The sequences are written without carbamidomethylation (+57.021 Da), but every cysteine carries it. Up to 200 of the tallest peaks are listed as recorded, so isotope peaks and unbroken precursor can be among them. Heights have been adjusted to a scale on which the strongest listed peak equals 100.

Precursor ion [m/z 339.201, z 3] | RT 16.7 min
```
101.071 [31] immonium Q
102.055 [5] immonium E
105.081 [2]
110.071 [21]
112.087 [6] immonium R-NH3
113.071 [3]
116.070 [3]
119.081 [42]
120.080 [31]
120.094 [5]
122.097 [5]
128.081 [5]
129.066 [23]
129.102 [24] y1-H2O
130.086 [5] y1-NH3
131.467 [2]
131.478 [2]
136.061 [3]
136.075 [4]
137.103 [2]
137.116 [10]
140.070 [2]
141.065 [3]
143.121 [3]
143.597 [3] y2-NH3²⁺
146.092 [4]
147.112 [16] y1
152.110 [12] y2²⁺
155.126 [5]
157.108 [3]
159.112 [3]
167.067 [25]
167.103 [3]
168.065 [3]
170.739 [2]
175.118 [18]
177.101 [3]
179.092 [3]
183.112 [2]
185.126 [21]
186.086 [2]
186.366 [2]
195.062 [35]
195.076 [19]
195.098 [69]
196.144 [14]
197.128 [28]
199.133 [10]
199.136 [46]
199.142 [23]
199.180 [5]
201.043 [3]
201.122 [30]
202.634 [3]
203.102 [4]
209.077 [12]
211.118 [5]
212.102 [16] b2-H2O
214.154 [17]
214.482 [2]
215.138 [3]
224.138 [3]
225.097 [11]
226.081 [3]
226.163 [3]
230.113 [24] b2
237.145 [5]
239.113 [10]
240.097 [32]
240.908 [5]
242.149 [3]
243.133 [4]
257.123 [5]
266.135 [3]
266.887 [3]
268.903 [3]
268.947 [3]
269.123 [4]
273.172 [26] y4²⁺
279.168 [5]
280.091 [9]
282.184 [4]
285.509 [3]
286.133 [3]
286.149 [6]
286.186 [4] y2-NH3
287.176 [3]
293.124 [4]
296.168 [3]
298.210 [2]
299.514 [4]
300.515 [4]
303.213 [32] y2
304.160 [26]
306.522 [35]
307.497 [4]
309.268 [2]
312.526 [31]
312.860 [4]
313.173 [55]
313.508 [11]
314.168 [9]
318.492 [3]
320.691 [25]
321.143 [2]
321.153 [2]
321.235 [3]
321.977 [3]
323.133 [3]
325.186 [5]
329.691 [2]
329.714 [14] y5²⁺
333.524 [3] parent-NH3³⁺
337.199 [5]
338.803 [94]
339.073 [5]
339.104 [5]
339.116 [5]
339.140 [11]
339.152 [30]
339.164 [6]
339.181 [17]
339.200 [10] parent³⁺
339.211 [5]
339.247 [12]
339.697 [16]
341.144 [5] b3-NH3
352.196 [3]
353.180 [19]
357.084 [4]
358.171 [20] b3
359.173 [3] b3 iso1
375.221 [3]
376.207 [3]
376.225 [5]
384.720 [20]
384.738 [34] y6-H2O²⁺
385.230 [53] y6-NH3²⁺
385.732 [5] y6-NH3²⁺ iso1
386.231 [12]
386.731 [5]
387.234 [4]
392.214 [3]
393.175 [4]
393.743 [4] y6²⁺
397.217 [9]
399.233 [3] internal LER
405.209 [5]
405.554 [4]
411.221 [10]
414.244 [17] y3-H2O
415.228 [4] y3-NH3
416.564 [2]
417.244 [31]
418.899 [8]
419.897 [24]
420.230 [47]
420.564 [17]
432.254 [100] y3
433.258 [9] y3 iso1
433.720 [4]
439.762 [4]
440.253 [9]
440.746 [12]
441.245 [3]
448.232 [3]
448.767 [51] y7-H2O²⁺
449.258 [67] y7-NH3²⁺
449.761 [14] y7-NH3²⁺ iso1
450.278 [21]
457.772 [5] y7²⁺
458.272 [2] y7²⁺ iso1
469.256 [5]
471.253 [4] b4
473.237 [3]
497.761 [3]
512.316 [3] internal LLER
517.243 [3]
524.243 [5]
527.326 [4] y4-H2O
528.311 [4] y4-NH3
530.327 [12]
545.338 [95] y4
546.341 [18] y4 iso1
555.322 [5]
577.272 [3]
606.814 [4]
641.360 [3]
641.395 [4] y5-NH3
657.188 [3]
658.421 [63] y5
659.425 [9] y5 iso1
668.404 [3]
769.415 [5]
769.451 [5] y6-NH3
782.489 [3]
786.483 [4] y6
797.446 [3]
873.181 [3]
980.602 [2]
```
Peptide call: TQQLLERK [confident, 99%]
Modified residues: none; Calculated monoisotopic mass: 1014.5822 Da; Intensity explained: 35%; Backbone bonds with an ion: 7 of 7; Protein's organism: Homo sapiens; Order taken from the database: none

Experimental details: The sample originates from Homo sapiens. Sample details: strain: HEK293; material: cells; method: SILAC labelling; fraction: 11. The protein sample was treated with trypsin for digestion. Spectra were acquired by HCD fragmentation.